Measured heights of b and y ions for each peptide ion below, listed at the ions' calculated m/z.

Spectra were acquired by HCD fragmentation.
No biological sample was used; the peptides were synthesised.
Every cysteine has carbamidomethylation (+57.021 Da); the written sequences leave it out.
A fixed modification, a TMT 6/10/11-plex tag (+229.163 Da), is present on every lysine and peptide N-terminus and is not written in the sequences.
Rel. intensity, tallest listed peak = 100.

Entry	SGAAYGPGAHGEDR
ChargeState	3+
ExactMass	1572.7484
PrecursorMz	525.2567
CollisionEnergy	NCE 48
mass/charge & rel. int. & assignment \\
175.119 & 39 & y1 \\
290.146 & 21 & y2 \\
307.138 & 14 & y5++ \\
317.202 & 9 & b1 \\
342.657 & 1 & y6++ \\
371.167 & 2 & y7++ \\
374.224 & 27 & b2 \\
419.188 & 3 & y3 \\
419.694 & 3 & y8++ \\
445.261 & 100 & b3 \\
476.210 & 37 & y4 \\
516.298 & 92 & b4 \\
613.269 & 14 & y5 \\
679.361 & 15 & b5 \\
684.306 & 7 & y6 \\
736.383 & 22 & b6 \\
741.327 & 14 & y7 \\
838.380 & 5 & y8 \\
890.457 & 4 & b8 \\
895.402 & 5 & y9 \\

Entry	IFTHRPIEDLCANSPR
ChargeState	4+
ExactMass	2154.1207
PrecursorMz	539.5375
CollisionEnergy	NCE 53
mass/charge & rel. int. & assignment \\
136.589 & 3 & y2++ \\
175.119 & 77 & y1 \\
272.172 & 63 & y2 \\
295.515 & 6 & b5+++ \\
327.866 & 7 & b6+++ \\
343.254 & 100 & b1 \\
359.204 & 41 & y3 \\
364.718 & 4 & b4++ \\
442.769 & 24 & b5++ \\
473.247 & 61 & y4 \\
490.323 & 59 & b2 \\
544.284 & 69 & y5 \\
547.837 & 7 & b7++ \\
591.370 & 43 & b3 \\
612.359 & 16 & b8++ \\
669.872 & 36 & b9++ \\
704.314 & 20 & y6 \\
726.414 & 1 & b10++ \\
728.429 & 16 & b4 \\

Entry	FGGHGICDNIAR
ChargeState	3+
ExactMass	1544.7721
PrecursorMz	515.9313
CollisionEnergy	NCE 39
mass/charge & rel. int. & assignment \\
175.119 & 21 & y1 \\
246.156 & 8 & y2 \\
314.674 & 90 & b4++ \\
343.185 & 74 & b5++ \\
359.240 & 5 & y3 \\
374.674 & 2 & y6++ \\
377.239 & 6 & b1 \\
399.727 & 5 & b6++ \\
434.260 & 12 & b2 \\
473.283 & 35 & y4 \\
479.742 & 3 & b7++ \\
491.282 & 100 & b3 \\
528.256 & 4 & y9++ \\
537.255 & 7 & b8++ \\
585.278 & 2 & y11++ \\
588.310 & 17 & y5 \\
594.277 & 7 & b9++ \\
628.340 & 10 & b4 \\
685.362 & 14 & b5 \\
748.341 & 48 & y6 \\
798.446 & 2 & b6 \\
861.425 & 8 & y7 \\
918.446 & 20 & y8 \\

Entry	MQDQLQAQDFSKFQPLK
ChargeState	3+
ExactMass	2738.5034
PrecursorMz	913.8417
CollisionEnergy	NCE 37
mass/charge & rel. int. & assignment \\
361.211 & 38 & b1 \\
376.276 & 64 & y1 \\
489.269 & 22 & b2 \\
489.360 & 14 & y2 \\
586.413 & 100 & y3 \\
604.296 & 99 & b3 \\
609.902 & 5 & y6++ \\
653.418 & 4 & y7++ \\
714.471 & 9 & y4 \\
726.953 & 14 & y8++ \\
732.355 & 62 & b4 \\
784.466 & 2 & y9++ \\
845.439 & 34 & b5 \\
848.495 & 2 & y10++ \\
861.540 & 14 & y5 \\
884.014 & 2 & y11++ \\
939.993 & 7 & b12++ \\
948.043 & 2 & y12++ \\
973.497 & 33 & b6 \\
1013.527 & 5 & b13++ \\
1044.535 & 15 & b7 \\
1068.615 & 3 & y14++ \\
1077.556 & 8 & b14++ \\
1172.593 & 7 & b8 \\
1182.625 & 5 & b16++ \\
1218.797 & 2 & y6 \\
1287.620 & 19 & b9 \\
1305.829 & 4 & y7 \\
1434.688 & 3 & b10 \\
1452.898 & 4 & y8 \\
1521.720 & 4 & b11 \\

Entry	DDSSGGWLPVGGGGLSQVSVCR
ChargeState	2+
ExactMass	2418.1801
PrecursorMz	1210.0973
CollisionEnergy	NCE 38
mass/charge & rel. int. & assignment \\
175.119 & 21 & y1 \\
335.150 & 11 & y2 \\
345.197 & 30 & b1 \\
434.218 & 6 & y3 \\
460.224 & 79 & b2 \\
521.250 & 20 & y4 \\
547.256 & 17 & b3 \\
620.318 & 10 & y5 \\
634.288 & 21 & b4 \\
638.327 & 3 & y13++ \\
686.854 & 2 & y14++ \\
691.310 & 18 & b5 \\
748.331 & 85 & b6 \\
835.409 & 14 & y7 \\
934.410 & 100 & b7 \\
948.493 & 3 & y8 \\
1005.515 & 5 & y9 \\
1047.495 & 73 & b8 \\
1062.536 & 6 & y10 \\
1119.557 & 11 & y11 \\
1144.547 & 4 & b9 \\
1176.579 & 33 & y12 \\
1243.616 & 7 & b10 \\
1275.647 & 7 & y13 \\
1300.637 & 2 & b11 \\
1372.700 & 91 & y14 \\
1485.784 & 15 & y15 \\
1584.786 & 2 & b15 \\